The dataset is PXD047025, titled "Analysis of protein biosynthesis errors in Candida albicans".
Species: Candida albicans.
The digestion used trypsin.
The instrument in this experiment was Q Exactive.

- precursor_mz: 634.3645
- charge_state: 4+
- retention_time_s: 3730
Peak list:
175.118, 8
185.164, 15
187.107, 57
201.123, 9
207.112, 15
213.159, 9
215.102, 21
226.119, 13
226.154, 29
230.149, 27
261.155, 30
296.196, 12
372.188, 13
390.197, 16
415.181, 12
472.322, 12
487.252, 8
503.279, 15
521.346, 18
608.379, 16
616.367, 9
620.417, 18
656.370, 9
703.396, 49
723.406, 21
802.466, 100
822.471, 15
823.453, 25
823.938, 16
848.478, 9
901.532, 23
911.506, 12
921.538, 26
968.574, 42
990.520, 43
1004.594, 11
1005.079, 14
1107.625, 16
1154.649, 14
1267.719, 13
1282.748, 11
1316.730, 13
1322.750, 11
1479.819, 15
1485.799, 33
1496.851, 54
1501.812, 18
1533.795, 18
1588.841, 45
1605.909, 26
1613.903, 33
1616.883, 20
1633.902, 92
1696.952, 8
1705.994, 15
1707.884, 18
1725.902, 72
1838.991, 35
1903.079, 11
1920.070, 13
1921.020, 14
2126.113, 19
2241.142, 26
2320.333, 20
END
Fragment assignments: y2 +NK at 261.16, y3 +E at 390.20, y4 +I at 503.28, y5 +L at 616.37, y6 +S at 703.40, y7 +V at 802.47, y8 +V at 901.53, y12 at 1322.75, y13 +Y at 1485.80, y14 +K at 1613.90, y18 2+ at 1004.59, y21 +SPK at 2320.33, b2 +DV at 215.10, b7 at 723.41, b8 +V at 822.47, b9 +V at 921.54, b14 at 1496.85, b15 +H at 1633.90, y3-H2O at 372.19, y15-NH3 2+ at 848.48, b14-NH3 at 1479.82, b15-NH3 at 1616.88, a2 at 187.11, a15 at 1605.91, p 2+ at 1267.72, internal-SL at 201.12, internal-PK at 226.15, internal-PVV at 296.20, internal-PKPVV at 521.35
Interpretation: DVSPKPVVVKYGLNHVVSLIENK, 0.99
PTMs: none
Theoretical neutral mass: 2533.4268 Da
Precursor mass error: +0.8 ppm
Matched intensity: 54%
Backbone bonds with an ion: 15 of 22
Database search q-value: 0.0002